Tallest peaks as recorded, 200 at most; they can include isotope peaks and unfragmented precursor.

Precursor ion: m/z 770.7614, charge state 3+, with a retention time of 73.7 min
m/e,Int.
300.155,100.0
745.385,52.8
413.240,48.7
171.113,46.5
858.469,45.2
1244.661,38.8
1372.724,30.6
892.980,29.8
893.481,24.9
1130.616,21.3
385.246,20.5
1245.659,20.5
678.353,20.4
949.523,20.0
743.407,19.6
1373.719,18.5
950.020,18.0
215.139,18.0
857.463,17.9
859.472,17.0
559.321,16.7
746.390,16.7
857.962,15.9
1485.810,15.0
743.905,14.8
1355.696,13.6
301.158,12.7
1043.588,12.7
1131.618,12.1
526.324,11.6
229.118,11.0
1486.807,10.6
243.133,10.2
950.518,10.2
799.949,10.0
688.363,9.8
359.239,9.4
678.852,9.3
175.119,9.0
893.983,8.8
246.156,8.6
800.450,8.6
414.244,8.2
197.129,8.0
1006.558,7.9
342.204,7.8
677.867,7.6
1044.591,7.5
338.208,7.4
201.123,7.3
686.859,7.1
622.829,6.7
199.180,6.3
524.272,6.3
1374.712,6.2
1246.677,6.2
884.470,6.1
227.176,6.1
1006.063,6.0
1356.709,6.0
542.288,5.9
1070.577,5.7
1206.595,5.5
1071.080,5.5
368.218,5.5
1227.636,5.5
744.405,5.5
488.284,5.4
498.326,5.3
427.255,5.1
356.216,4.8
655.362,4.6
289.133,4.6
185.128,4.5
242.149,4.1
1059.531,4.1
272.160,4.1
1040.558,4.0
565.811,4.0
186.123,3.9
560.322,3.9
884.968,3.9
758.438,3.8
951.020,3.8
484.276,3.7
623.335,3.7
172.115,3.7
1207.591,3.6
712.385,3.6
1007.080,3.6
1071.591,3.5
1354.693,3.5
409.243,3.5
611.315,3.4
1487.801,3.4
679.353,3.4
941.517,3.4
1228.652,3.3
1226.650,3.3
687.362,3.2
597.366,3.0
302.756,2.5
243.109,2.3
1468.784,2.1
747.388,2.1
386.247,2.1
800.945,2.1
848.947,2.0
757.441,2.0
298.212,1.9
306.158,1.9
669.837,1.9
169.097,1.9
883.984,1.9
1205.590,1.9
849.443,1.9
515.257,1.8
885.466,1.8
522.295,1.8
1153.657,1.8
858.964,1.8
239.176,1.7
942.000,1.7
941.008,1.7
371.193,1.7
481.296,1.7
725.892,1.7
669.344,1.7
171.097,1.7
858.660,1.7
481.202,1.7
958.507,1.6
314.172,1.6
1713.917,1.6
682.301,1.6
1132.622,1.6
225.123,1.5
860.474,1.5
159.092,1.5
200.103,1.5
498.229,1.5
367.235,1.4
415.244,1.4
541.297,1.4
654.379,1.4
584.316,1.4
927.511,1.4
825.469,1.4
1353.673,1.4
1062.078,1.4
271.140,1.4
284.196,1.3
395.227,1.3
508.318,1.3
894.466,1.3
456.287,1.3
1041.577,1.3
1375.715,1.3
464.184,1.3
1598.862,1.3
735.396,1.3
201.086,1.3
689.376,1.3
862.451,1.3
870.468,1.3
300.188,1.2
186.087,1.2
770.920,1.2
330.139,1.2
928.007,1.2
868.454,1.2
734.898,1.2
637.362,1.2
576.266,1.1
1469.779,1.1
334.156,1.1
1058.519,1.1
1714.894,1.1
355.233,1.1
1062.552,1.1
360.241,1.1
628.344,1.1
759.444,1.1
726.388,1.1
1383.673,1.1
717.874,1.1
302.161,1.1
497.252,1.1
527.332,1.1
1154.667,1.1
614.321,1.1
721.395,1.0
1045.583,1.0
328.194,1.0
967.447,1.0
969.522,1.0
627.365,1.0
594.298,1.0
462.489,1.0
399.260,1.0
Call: AVEILADIIQNSK[Carbamidomethyl]LGEAEIAR
Probability: 90%
Modifications: carbamidomethylation on K13
Elemental formula: C100H172N28O34
Calculated mass: 2309.2591 Da
Precursor error: +1.4 ppm
Organism: Drosophila melanogaster
Precursor neutral mass: 2309.262 Da
Residues the ladder does not order: A1-V2
Fragment matches: 175.12 = y1 | 246.16 = y2 | 359.24 = y3 | 488.28 = y4 | 559.32 = y5 | 688.36 = y6 | 745.39 = y7 | 858.47 = y8 | 1043.59 = y9 | 522.30 = y9²⁺ | 1130.62 = y10 | 565.81 = y10²⁺ | 1244.66 = y11 | 622.83 = y11²⁺ | 1372.72 = y12 | 686.86 = y12²⁺ | 1485.81 = y13 | 743.41 = y13²⁺ | 799.95 = y14²⁺ | 1713.92 = y15 | 857.46 = y15²⁺ | 892.98 = y16²⁺ | 949.52 = y17²⁺ | 1006.06 = y18²⁺ | 1070.58 = y19²⁺ | 171.11 = b2 | 300.16 = b3 | 413.24 = b4 | 526.32 = b5 | 597.37 = b6 | 712.39 = b7 | 825.47 = b8 | 542.29 = y5-NH3 | 1226.65 = y11-H2O | 1227.64 = y11-NH3 | 614.32 = y11-NH3²⁺ | 1355.70 = y12-NH3 | 678.35 = y12-NH3²⁺ | 1468.78 = y13-NH3 | 734.90 = y13-NH3²⁺ | 848.95 = y15-NH3²⁺ | 883.98 = y16-H2O²⁺ | 884.47 = y16-NH3²⁺ | 941.01 = y17-NH3²⁺ | 1062.08 = y19-NH3²⁺ | 395.23 = b4-H2O | 508.32 = b5-H2O | 272.16 = a3 | 385.25 = a4 | 498.33 = a5 | 185.13 = LA internal | 199.18 = IL-CO internal | 201.09 = EA internal | 201.12 = VE-CO internal | 215.14 = EI-CO internal | 225.12 = EI-H2O internal | 227.18 = IL internal | 229.12 = VE internal | 242.15 = IQ internal | 243.11 = QN internal | 243.13 = EI internal | 298.21 = ILA internal | 314.17 = AEI internal | 330.14 = QNS internal | 338.21 = EIL-H2O internal | 342.20 = VEI internal | 355.23 = IIQ internal | 356.22 = EIL internal | 371.19 = LGEA internal | 427.26 = EILA internal | 515.26 = QNSK[Carbamidomethyl] internal | 172.12 = b2+i | 301.16 = b3+i | 302.16 = b3+2i | 360.24 = y3+i | 386.25 = a4+i | 414.24 = b4+i | 415.24 = b4+2i | 527.33 = b5+i | 560.32 = y5+i | 623.34 = y11²⁺+i | 678.85 = y12-NH3²⁺+i | 679.35 = y12-NH3²⁺+2i | 687.36 = y12²⁺+i | 735.40 = y13-NH3²⁺+i | 743.91 = y13²⁺+i | 744.41 = y13²⁺+2i | 746.39 = y7+i | 747.39 = y7+2i | 800.45 = y14²⁺+i | 800.95 = y14²⁺+2i | 849.44 = y15-NH3²⁺+i | 857.96 = y15²⁺+i | 859.47 = y8+i | 860.47 = y8+2i | 884.97 = y16-NH3²⁺+i | 885.47 = y16-NH3²⁺+2i | 893.48 = y16²⁺+i | 893.98 = y16²⁺+2i | 941.52 = y17-NH3²⁺+i | 950.02 = y17²⁺+i | 950.52 = y17²⁺+2i | 951.02 = y17²⁺+3i | 1006.56 = y18²⁺+i | 1044.59 = y9+i | 1071.08 = y19²⁺+i | 1071.59 = y19²⁺+2i | 1131.62 = y10+i | 1132.62 = y10+2i | 1245.66 = y11+i | 1356.71 = y12-NH3+i | 1373.72 = y12+i | 1374.71 = y12+2i | 1375.72 = y12+3i | 1469.78 = y13-NH3+i | 1486.81 = y13+i | 1487.80 = y13+2i

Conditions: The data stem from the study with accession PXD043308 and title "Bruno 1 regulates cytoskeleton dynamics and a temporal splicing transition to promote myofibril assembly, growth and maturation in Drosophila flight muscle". Sample from Drosophila melanogaster. Sample details: material: flight muscle. The proteins had been digested by trypsin. Spectra were recorded on Q Exactive HF using HCD fragmentation.